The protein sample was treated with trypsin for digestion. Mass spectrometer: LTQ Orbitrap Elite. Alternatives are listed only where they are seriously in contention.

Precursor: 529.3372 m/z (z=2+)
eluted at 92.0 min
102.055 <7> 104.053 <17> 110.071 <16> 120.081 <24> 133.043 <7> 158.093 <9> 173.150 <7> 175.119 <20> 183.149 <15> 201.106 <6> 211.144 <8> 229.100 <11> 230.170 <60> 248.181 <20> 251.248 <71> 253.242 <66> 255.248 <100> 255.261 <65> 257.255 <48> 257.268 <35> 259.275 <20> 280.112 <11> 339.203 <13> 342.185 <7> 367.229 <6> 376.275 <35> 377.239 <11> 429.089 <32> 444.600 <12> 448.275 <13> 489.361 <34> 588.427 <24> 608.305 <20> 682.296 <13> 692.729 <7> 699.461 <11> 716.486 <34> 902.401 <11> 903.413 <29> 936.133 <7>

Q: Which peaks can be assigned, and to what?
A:
- 104.05: Imm-M
- 201.11: a2
- 229.10: b2
- 230.17: whole tag
- 342.19: b3
- 376.28: y1
- 489.36: y2
- 588.43: y3
- 699.46: y4-NH3
- 716.49: y4

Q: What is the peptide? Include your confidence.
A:
1. MPIQVIK(+229.16) [0.99]

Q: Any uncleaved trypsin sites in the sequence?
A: None were missed.

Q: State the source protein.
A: Fumarate lyase N-terminal domain-containing protein (A0A3Q2G996), residues 77 to 83.